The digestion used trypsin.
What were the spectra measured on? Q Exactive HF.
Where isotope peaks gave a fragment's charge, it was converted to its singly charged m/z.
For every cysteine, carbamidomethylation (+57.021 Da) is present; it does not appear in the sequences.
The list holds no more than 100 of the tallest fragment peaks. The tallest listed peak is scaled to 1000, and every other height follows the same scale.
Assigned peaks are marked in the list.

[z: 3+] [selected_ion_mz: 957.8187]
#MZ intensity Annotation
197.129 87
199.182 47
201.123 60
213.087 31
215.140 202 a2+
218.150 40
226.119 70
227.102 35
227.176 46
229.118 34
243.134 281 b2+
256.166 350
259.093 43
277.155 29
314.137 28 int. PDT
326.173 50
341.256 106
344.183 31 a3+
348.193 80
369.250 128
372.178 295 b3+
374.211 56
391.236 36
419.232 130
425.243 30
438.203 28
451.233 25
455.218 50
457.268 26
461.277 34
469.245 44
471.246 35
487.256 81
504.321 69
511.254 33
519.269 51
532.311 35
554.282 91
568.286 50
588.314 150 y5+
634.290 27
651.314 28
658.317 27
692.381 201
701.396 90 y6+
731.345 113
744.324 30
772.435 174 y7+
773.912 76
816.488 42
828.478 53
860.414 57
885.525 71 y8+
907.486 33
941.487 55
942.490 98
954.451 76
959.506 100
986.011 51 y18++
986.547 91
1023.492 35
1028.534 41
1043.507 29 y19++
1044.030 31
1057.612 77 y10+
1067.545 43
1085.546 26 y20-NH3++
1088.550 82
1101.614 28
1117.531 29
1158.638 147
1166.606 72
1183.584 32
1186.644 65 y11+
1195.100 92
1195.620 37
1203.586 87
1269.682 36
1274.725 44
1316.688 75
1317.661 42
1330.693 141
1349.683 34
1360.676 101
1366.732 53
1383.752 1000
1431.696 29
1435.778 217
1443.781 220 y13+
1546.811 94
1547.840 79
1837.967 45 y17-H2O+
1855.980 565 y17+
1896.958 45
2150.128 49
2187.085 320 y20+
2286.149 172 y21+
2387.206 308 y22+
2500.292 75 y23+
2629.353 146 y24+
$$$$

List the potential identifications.
LEEITVTDDPDTVKEEATIALGQVER
Probability correct: 99%